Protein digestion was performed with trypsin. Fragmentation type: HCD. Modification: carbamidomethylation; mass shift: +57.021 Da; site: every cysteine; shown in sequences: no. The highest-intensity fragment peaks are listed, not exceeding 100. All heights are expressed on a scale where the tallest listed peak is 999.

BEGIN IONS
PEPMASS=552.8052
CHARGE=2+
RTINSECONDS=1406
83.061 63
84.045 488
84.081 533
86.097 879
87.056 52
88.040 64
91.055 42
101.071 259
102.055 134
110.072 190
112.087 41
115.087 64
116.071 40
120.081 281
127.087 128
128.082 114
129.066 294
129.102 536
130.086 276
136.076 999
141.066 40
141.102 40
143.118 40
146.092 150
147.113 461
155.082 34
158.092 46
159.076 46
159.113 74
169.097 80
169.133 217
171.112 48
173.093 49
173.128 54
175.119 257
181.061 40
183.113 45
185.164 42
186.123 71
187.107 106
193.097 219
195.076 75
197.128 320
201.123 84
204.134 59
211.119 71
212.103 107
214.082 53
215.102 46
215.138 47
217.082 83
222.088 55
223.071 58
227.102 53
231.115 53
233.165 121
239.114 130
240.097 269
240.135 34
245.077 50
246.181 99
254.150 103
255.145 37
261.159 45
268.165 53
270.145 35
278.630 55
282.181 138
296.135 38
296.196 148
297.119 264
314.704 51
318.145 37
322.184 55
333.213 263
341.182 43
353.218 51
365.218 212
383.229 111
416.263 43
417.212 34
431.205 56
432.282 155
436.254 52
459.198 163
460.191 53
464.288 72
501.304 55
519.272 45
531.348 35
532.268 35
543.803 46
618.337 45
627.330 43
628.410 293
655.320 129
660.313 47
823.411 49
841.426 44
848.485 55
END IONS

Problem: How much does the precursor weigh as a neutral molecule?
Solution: 1103.596 Da, i.e. (m/z − 1.00728) × 2.

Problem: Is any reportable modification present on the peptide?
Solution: No, nothing to report.

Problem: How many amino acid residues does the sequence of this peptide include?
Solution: It has 10 residues.

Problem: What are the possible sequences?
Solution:
#1 QQGYPVVSVK - 0.99

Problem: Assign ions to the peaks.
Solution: imm Q-NH3 at 84.045 | imm K-NH3 at 84.081 | a(1) at 101.071 | y(1)-H2O at 129.102 | y(1)-NH3 at 130.086 | imm Y at 136.076 | y(1) at 147.113 | b(2)-H2O at 239.114 | b(2)-NH3 at 240.097 | y(2) at 246.181 | b(3)-H2O at 296.135 | int. PVV at 296.196 | b(3)-NH3 at 297.119 | y(6)++ at 314.704 | int. GYP at 318.145 | y(3) at 333.213 | int. PVVS at 383.229 | int. GYPV at 417.212 | y(4) at 432.282 | b(4)-H2O at 459.198 | y(5) at 531.348 | precursor-H2O++ at 543.803 | b(6)-H2O at 655.320 | b(8)-H2O at 841.426 | y(8) at 848.485

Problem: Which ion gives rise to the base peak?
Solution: The annotation at m/z 136.076 is imm Y, which stands for the immonium ion of tyrosine.